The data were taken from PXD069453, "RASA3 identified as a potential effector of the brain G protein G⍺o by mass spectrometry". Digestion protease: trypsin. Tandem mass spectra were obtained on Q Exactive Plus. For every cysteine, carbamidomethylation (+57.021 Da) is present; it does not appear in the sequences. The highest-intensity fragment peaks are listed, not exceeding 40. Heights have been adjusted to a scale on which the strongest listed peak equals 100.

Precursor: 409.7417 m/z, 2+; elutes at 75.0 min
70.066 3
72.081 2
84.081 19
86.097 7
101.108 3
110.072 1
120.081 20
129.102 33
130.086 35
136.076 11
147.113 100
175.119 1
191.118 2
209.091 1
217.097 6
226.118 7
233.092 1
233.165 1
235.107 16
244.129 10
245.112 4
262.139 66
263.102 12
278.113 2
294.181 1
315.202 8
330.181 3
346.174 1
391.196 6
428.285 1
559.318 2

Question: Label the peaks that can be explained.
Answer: imm P at 70.066; imm K-NH3 at 84.081; imm L/I at 86.097; imm K at 101.108; y1-H2O at 129.102; y1-NH3 at 130.086; imm Y at 136.076; y1 at 147.113; b2 at 278.113; y3 at 315.202; b3 at 391.196; y4 at 428.285

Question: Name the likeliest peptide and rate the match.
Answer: YNLLPAK (fairly high)